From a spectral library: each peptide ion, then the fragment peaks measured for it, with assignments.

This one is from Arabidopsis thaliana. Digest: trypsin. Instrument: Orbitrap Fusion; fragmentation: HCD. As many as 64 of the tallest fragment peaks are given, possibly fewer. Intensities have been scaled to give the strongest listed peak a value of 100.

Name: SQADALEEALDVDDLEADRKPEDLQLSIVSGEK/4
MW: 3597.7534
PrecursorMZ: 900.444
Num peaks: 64
130.086 12 y1-NH3
147.113 12 y1
157.133 9
181.061 21
181.627 38
183.833 9
185.127 11
187.071 18
188.103 12 a2
199.072 12 b2-NH3
216.098 100 b2
243.134 20
258.109 36 int(ADA)
259.090 13
287.136 16 b3
292.707 9
300.156 23 int(DAL)
312.120 9 int(EEA-H2O)
325.188 11
330.131 15 int(EEA)
333.176 17 y3
372.178 12 int(LEE)
402.160 11 b4
420.210 20 y4
429.200 11 int(DALE)
473.199 14 b5
519.283 11 y5
625.778 9
707.860 12
719.398 21 y7
819.406 11 y22+++
832.474 21 y8
849.966 13 y15++
858.106 11
895.803 20
919.807 16
956.485 21
962.820 12
999.497 17
1005.506 26
1006.481 15
1008.024 30
1043.527 17
1064.079 15 y19++
1064.568 41
1073.607 20 y10
1074.638 14
1105.874 15
1121.571 20 y20++
1122.086 30
1129.241 22
1129.556 12
1179.105 20 y21++
1179.599 60
1228.634 18 y22++
1229.137 35 y22++ iso1
1286.145 20 y23++
1286.644 68
1342.687 15 y24++
1343.185 57
1378.710 49
1443.229 39
1498.741 15 y27-NH3++
1507.731 28
Confidence: 0.99

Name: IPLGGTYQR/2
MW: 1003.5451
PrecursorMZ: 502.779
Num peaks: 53
83.013 1
86.091 2
86.096 32 L/I immonium
88.266 2
88.271 1
98.060 2
101.381 1
110.072 1
120.081 1
136.076 2 Y immonium
157.134 3
158.093 2 y1-NH3
159.078 1 int(GT)
159.092 4
170.500 1
175.119 5 y1
181.627 3
183.149 52 a2
183.168 2
185.129 2
187.144 2
194.349 1
209.780 1
211.144 30 b2
211.166 2
268.166 3 int(PLG)
270.123 1
279.631 1
288.202 2
397.715 1 y7++
402.171 2
402.703 2
417.250 2
426.495 1
437.233 4 y8-H2O++
446.165 3
446.237 72 y8++
448.222 1
466.241 3 y3
516.315 2
519.252 5
567.290 2 y4
624.308 11 y5
634.281 6
664.300 2 y6-NH3
681.330 100 y6
690.307 2
777.387 2 y7-NH3
794.414 63 y7
794.584 2
804.405 2
820.358 5
891.461 22 y8
Confidence: 0.99

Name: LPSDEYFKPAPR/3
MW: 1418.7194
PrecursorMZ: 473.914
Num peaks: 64
102.055 3 E immonium
120.080 12 F immonium
120.089 3
129.093 3
129.102 38
136.075 18 Y immonium
157.097 8 int(PS-CO)
159.091 3
159.112 3
172.114 6
175.118 16 y1
181.625 15
185.054 4 int(SD-H2O)
185.092 5 int(PS)
187.107 4
203.065 12 int(SD)
207.408 3
211.144 4 b2
217.136 26
218.958 3
220.634 12 y4++
226.083 5
231.062 7
244.091 6
245.132 3
246.155 6
255.144 11 y2-NH3
271.173 3
272.171 8 y2
276.170 8 y5-NH3++
284.682 3 y5++
300.118 9 int(PSD)
302.634 3
332.108 11 int(SDE)
343.206 4 y3
359.242 6
367.152 5
402.242 4
416.682 4
423.237 4 y4-NH3
429.163 14 int(PSDE)
436.219 18 y11+++
440.261 100 y4
495.172 5 int(SDEY)
504.269 8 y8++
561.783 10 y9++
564.228 8
568.357 20 y5
592.223 11 int(PSDEY)
596.293 4 y10-H2O++
605.299 34 y10++
631.313 5
653.825 33 y11++
702.353 31
711.290 4
715.425 21 y6
739.296 5 int(PSDEYF)
812.421 4
815.437 5
878.489 14 y7
989.542 4
1007.529 5 y8
1122.547 7 y9
1209.584 6 y10
Confidence: 0.99

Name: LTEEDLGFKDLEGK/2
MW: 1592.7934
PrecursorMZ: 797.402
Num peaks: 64
102.055 10 E immonium
120.081 14 F immonium
123.328 8
125.107 8
129.102 35 y1-H2O
130.087 13 y1-NH3
131.439 8
136.075 16
141.862 7
142.123 11
147.113 17 y1
151.476 8
152.106 10
165.103 9
181.621 31
181.640 14
186.124 13 y2-H2O
187.144 59 a2
197.128 49 b2-H2O
203.103 9 int(TE-CO)
204.134 78 y2
213.086 10 int(TE-H2O)
215.139 43 b2
231.098 27 int(TE)
241.081 15 int(EE-H2O)
259.094 10 int(EE)
279.132 21
283.144 22
301.951 9
315.166 14 y3-H2O
326.171 38 b3-H2O
331.501 10
333.177 25 y3
356.107 20 int(EED-H2O)
360.141 12 int(TEE)
374.117 16 int(EED)
446.261 38 y4
475.169 19 int(TEED)
503.773 13
561.293 57 y5
585.314 15
588.249 32 b5
625.812 20 y11++
681.332 25 y12-H2O++
689.384 40 y6
690.345 46 y12++
718.393 20
731.857 18 y13-H2O++
733.350 16
740.861 63 y13++
788.409 29 precursor-H2O++
836.454 27 y7
875.459 15 y8-H2O
891.500 15
893.476 100 y8
894.252 11
1006.554 52 y9
1121.585 68 y10
1130.545 15 b10-H2O
1148.547 23 b10
1169.631 18
1250.626 49 y11
1379.659 44 y12
1390.656 15 b12
Confidence: 0.99